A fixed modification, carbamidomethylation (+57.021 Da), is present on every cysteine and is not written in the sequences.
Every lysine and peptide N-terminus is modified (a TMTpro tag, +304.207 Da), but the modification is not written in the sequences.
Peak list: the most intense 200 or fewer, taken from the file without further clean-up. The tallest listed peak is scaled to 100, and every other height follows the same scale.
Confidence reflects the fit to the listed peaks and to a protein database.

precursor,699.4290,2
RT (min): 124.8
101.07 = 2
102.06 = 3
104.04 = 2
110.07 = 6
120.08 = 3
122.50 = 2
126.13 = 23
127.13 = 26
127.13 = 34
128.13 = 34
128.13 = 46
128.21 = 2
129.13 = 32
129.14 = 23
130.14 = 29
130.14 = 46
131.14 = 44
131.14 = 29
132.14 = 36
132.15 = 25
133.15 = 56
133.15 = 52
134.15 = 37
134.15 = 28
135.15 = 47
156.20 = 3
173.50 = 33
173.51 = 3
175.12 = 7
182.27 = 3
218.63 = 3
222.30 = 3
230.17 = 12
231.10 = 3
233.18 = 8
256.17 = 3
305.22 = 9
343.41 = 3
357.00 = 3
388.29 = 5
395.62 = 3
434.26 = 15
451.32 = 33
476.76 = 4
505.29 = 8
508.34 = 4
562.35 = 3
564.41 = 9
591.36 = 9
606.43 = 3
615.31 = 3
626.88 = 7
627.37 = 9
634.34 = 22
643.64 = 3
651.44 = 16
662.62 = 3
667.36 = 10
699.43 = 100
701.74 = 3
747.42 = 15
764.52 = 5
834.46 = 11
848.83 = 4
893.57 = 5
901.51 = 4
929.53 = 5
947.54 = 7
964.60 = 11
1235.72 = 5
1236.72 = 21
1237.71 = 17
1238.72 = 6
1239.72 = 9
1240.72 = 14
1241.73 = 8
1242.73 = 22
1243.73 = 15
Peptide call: EAEISLK
ID confidence: confident, 99%
Other contenders: nothing close
Elemental formula: C50[13C]14H110N10[15N]4O19
Mass error: +0.8 ppm
Backbone bonds with an ion: 6 of 6
Protein match: PC4 and SFRS1-interacting protein (Psip1, Q99JF8)
Residues: 516-522
Neutral mass: 1396.843 Da
Residues whose order the peaks leave open: none
Ion assignments:
451.32  y1
564.41  y2
651.44  y3
764.52  y4
893.57  y5
964.60  y6
434.26  b1
505.29  b2
634.34  b3
747.42  b4
834.46  b5
947.54  b6
929.53  b6-H2O
699.43  p^2+
102.06  immonium E
305.22  intact tag
126.13  tag reporter
127.13  tag reporter
127.13  tag reporter
128.13  tag reporter
128.13  tag reporter
129.13  tag reporter
129.14  tag reporter
130.14  tag reporter
130.14  tag reporter
131.14  tag reporter
131.14  tag reporter
132.14  tag reporter
132.15  tag reporter
133.15  tag reporter
133.15  tag reporter
134.15  tag reporter
134.15  tag reporter
135.15  tag reporter

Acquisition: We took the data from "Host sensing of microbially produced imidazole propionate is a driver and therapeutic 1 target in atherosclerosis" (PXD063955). The biological material was derived from Mus musculus. Proteins were cut into peptides with trypsin. Instrument: Orbitrap Fusion; fragmentation: HCD.